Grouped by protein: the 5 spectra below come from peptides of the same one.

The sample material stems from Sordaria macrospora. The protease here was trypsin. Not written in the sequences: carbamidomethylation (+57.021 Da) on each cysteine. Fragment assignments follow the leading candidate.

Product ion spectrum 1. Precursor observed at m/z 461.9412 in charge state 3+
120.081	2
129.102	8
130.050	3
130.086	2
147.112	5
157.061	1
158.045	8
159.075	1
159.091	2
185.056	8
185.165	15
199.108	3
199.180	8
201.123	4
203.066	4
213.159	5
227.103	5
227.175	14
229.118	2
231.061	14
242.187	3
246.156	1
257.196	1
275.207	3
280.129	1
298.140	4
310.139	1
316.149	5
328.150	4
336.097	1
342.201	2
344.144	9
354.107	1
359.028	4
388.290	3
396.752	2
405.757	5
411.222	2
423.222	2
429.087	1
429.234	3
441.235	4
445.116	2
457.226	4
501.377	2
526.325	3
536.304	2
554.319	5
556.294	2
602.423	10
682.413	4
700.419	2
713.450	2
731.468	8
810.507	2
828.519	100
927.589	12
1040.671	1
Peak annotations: 147.112 [y(1)], 275.207 [y(2)], 388.290 [y(3)], 501.377 [y(4)], 602.423 [y(5)], 731.468 [y(6)], 828.519 [y(7)], 927.589 [y(8)], 1040.671 [y(9)], 231.061 [b(2)], 344.144 [b(3)], 457.226 [b(4)], 556.294 [b(5)], 129.102 [y(1)-H2O], 130.086 [y(1)-NH3], 257.196 [y(2)-H2O], 713.450 [y(6)-H2O], 810.507 [y(7)-H2O], 405.757 [y(7)-H2O++], 203.066 [a(2)], 316.149 [a(3)], 429.234 [a(4)], 185.165 [internal-LV-CO], 199.108 [internal-PE-CO], 199.180 [internal-IL-CO], 201.123 [internal-DI-CO], 213.159 [internal-LV], 227.103 [internal-PE], 227.175 [internal-IL], 229.118 [internal-DI], 242.187 [internal-LK], 310.139 [internal-PET-H2O], 328.150 [internal-PET], 342.201 [internal-DIL], 441.235 [internal-PETL], 554.319 [internal-PETLL], 682.413 [internal-PETLLK]
Sequences that fit:
* N(deam)DILVPETLLKK [near certain]

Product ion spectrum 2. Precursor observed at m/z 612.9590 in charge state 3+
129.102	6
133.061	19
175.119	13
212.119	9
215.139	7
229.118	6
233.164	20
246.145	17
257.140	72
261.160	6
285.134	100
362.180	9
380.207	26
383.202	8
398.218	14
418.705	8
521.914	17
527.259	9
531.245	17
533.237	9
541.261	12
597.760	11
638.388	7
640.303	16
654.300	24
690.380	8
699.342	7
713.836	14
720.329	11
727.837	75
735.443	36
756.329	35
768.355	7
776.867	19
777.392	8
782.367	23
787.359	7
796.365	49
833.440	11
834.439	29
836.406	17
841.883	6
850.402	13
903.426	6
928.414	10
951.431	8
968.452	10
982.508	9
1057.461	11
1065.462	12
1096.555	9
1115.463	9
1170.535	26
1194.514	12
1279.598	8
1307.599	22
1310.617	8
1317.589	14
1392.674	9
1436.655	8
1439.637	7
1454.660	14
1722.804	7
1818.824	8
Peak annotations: 133.061 [y(1)], 246.145 [y(2)], 383.202 [y(3)], 968.452 [y(8)], 1310.617 [y(12)], 1439.637 [y(13)], 720.329 [y(13)++], 776.867 [y(14)++], 850.402 [y(15)++], 285.134 [b(2)], 398.218 [b(3)], 527.259 [b(4)], 756.329 [b(7)], 1454.660 [b(13)], 727.837 [b(13)++], 796.365 [b(14)++], 229.118 [y(2)-NH3], 951.431 [y(8)-NH3], 768.355 [y(14)-NH3++], 841.883 [y(15)-NH3++], 380.207 [b(3)-H2O], 1307.599 [b(12)-H2O], 654.300 [b(12)-H2O++], 1436.655 [b(13)-H2O], 787.359 [b(14)-H2O++], 257.140 [a(2)], 233.164 [internal-FI-CO], 261.160 [internal-FI]
Sequences that fit:
* HFIEGGDLGNREEHIN [near certain]

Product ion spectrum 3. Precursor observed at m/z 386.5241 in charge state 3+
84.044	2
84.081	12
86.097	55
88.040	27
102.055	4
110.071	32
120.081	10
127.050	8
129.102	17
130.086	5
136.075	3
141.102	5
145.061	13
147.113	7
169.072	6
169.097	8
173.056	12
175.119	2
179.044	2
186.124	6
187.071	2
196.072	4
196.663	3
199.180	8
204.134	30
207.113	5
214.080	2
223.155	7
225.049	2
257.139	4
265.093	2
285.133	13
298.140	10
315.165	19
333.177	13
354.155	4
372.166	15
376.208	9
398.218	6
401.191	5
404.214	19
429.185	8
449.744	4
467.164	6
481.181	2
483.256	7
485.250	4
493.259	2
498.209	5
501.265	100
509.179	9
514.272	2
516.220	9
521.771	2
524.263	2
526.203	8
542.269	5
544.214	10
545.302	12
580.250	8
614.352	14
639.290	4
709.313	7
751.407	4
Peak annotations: 147.113 [y(1)], 204.134 [y(2)], 333.177 [y(3)], 404.214 [y(4)], 501.265 [y(5)], 614.352 [y(6)], 751.407 [y(7)], 376.208 [y(7)++], 449.744 [y(8)++], 493.259 [y(9)++], 521.771 [y(10)++], 173.056 [b(2)], 544.214 [b(5)], 129.102 [y(1)-H2O], 130.086 [y(1)-NH3], 186.124 [y(2)-H2O], 315.165 [y(3)-H2O], 483.256 [y(5)-H2O], 526.203 [b(5)-H2O], 639.290 [b(6)-H2O], 88.040 [a(1)], 145.061 [a(2)], 516.220 [a(5)], 141.102 [internal-PA-CO], 169.097 [internal-PA], 187.071 [internal-EG], 257.139 [internal-FH-CO], 285.133 [internal-FH], 298.140 [internal-PAE], 354.155 [internal-SFH-H2O], 372.166 [internal-SFH], 398.218 [internal-FHI], 429.185 [internal-GSFH], 485.250 [internal-SFHI], 84.044 [imm(E-H2O)], 84.081 [imm(K-NH3)], 86.097 [imm(L/I)], 102.055 [imm(E)], 110.071 [imm(H)], 120.081 [imm(F)]
Sequences that fit:
* DGSFHIPAEGK [near certain]

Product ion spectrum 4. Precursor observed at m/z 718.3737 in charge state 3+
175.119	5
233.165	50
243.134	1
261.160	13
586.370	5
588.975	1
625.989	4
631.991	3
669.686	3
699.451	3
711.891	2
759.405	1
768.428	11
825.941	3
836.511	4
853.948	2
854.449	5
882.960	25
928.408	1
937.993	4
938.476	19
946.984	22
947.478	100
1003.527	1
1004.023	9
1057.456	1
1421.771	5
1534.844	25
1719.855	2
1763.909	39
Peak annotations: 175.119 [y(1)], 586.370 [y(5)], 699.451 [y(6)], 836.511 [y(7)], 1421.771 [y(12)], 1534.844 [y(13)], 853.948 [y(15)++], 1763.909 [y(16)], 946.984 [y(17)++], 1003.527 [y(18)++], 261.160 [b(2)], 759.405 [y(13)-NH3++], 938.476 [y(17)-NH3++], 233.165 [a(2)], 243.134 [internal-IE]
Sequences that fit:
* FIEGGDLGNREEHINALIR [near certain]

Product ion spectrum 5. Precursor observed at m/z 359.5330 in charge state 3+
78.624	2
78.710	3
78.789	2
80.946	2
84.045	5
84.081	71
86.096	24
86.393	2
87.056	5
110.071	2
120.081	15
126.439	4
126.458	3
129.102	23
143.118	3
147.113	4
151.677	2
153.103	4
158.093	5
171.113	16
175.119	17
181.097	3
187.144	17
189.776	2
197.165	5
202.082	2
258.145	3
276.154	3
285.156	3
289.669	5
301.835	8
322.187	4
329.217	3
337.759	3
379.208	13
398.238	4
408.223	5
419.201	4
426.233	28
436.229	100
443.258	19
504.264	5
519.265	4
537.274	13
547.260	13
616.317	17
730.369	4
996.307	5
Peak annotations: 175.119 [y(1)], 322.187 [y(2)], 379.208 [y(3)], 436.229 [y(4)], 537.274 [y(5)], 329.217 [b(3)], 443.258 [b(4)], 158.093 [y(1)-NH3], 419.201 [y(4)-NH3], 519.265 [y(5)-H2O], 616.317 [y(6)-H2O], 730.369 [y(7)-H2O], 426.233 [b(4)-NH3], 202.082 [internal-SN], 84.081 [imm(K-NH3)], 86.096 [imm(L/I)], 87.056 [imm(N)], 120.081 [imm(F)]
Sequences that fit:
* KLSNPTGGFR [near certain]

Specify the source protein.
60S ribosomal protein L7 (SMACR_02108, A0A8S8ZG88).

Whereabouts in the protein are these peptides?
NDILVPETLLKK (9-20), DGSFHIPAEGK (77-87), KLSNPTGGFR (211-220), HFIEGGDLGNREEHIN (226-241), FIEGGDLGNREEHINALIR (227-245).

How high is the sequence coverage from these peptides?
They cover 21% of the protein, 53 of its 248 residues.